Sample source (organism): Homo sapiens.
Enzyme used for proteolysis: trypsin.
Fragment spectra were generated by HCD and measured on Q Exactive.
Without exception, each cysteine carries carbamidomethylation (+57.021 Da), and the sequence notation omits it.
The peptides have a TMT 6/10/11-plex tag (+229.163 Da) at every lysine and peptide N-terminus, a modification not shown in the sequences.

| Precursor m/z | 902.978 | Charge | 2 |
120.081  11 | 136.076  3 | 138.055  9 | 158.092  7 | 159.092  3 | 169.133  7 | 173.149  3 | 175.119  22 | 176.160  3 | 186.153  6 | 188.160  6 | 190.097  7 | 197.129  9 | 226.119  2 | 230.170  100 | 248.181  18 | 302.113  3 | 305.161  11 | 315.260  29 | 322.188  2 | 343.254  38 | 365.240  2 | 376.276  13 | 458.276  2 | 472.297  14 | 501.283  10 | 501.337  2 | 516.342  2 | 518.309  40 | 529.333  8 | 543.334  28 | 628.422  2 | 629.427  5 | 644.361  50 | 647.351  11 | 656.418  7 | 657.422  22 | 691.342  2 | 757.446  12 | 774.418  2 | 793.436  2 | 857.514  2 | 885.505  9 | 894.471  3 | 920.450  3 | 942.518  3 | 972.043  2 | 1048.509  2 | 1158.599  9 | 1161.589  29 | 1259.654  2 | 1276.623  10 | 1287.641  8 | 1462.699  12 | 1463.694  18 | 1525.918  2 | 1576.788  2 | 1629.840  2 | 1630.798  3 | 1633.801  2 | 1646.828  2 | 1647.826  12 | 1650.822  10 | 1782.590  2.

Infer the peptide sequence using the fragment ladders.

The precursor sits at m/z 902.978 with charge 2+, so the neutral mass is 1803.941 Da.

y ions in order from the C-terminus, measured from water plus a proton (19.018):
y1 175.119: +156.101 = R
y2 322.188: +147.069 = F
y4 518.309: +196.121 = maybe P + V; order not shown
y5 647.351: +129.042 = E
y? 920.450: +273.099 = maybe C(+57.02) + L/I, or S + W; order not shown
y? 1048.509: +128.059 = Q
y? 1161.589: +113.080 = L/I
y? 1276.623: +115.034 = D
y? 1462.699: +186.076 = W
Difference between MH+ and the last y ion: 342.25 = L/I with the terminal +229.16

b ions, from the N-terminus, starting at a proton (1.007):
b1 343.254: +342.247 = L/I with the terminal +229.16
b2 529.333: +186.079 = W
b3 644.361: +115.028 = D
b4 757.446: +113.085 = L/I
b5 885.505: +128.059 = Q
b6 942.518: +57.013 = G
b8 1158.599: +216.081 = maybe D + T, or E + S; order not shown
b9 1287.641: +129.042 = E

Reading, N- to C-terminus: LWDLQG<216.081>E<196.121>FR (unresolved stretches are given as masses). Any L could be I.

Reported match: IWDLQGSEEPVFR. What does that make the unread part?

- SE: calculated 216.075, observed 216.081
- PV: calculated 196.121, observed 196.121
The peptide's calculated mass is 1803.936 Da.

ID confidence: very strong, 99%
Assignments: 120.08 (immonium F); 158.09 (y(1)-NH3); 159.09 (immonium W); 169.13 (int. PV-CO); 175.12 (y(1)); 197.13 (int. PV); 230.17 (whole tag); 302.11 (int. WD); 305.16 (y(2)-NH3); 315.26 (a(1)); 322.19 (y(2)); 343.25 (b(1)); 501.28 (y(4)-NH3); 501.34 (a(2)); 518.31 (y(4)); 529.33 (b(2)); 644.36 (b(3)); 647.35 (y(5)); 757.45 (b(4)); 857.51 (a(5)); 885.51 (b(5)); 894.47 (prec-NH3^2); 920.45 (y(8)); 942.52 (b(6)); 1048.51 (y(9)); 1158.60 (b(8)); 1161.59 (y(10)); 1259.65 (a(9)); 1276.62 (y(11)); 1287.64 (b(9)); 1462.70 (y(12)); 1463.69 (y(12)+i)